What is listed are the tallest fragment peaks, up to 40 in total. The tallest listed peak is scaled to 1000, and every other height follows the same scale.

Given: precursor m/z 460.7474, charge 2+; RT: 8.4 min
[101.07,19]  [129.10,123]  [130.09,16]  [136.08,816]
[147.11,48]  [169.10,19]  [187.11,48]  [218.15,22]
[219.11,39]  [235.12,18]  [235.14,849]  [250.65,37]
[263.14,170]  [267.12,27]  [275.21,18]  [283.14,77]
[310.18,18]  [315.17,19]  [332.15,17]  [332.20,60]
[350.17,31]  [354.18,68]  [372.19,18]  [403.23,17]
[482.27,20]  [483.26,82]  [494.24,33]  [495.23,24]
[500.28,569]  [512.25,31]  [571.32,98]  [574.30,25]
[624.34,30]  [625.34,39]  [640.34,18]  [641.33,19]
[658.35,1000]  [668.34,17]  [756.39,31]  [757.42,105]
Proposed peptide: YVSAPANAK, very high, 99%
Modifications: none
Error: +4.2 ppm
Share of listed intensity explained: 90%
Backbone bonds with an ion: 7 of 8
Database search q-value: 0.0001
Organism: Methanococcus maripaludis
Observed mass: 919.480 Da
Stretches of unproven order: A6-N7
Assigned peaks: 147.11 = y1; 218.15 = y2; 403.23 = y4; 500.28 = y5; 250.65 = y5 2+; 571.32 = y6; 658.35 = y7; 757.42 = y8; 263.14 = b2; 350.17 = b3; 129.10 = y1-H2O; 130.09 = y1-NH3; 315.17 = y3-NH3; 483.26 = y5-NH3; 640.34 = y7-H2O; 641.33 = y7-NH3; 235.14 = a2; 169.10 = internal-AP; 187.11 = internal-VS; 283.14 = internal-PAN; 354.18 = internal-APAN; 136.08 = Imm-Y

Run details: Species in the dataset: Nitratidesulfovibrio vulgaris str. Hildenborough and Methanococcus maripaludis S2. Experimental condition: treatment: monoculture; material: whole cells; medium: CCMA medium, anaerobic, 37 °C; time: stationary phase. Digest: trypsin. The peptide ions were fragmented by HCD; the mass spectrometer was Orbitrap Exploris 480.